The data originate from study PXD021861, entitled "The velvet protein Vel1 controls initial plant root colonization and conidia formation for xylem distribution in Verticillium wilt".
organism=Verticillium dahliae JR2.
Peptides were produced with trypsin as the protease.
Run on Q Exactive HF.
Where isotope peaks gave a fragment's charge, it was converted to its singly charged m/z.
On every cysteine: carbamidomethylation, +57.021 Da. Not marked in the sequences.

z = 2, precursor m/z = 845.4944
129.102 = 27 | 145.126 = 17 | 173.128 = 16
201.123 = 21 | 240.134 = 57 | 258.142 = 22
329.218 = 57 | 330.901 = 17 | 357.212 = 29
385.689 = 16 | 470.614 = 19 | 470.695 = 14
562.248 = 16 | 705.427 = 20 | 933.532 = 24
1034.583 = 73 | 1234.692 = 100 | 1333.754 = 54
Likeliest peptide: LSGVVSLTDILNLFAK
Probability: 0.90
Mods: none
Molecular formula: C78H132N18O23
Error: +1.8 ppm
Cleavages seen: 7 of 15
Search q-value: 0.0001
Stretches of unproven order: L1-S2, S6-L7, D9-I10, L11-K16
Marked peaks: y1-H2O 129.10, a2 173.13, b2 201.12, b3-H2O 240.13, b3 258.14, a4 329.22, b4 357.21, y6 705.43, y8 933.53, y9 1034.58, y11 1234.69, y12 1333.75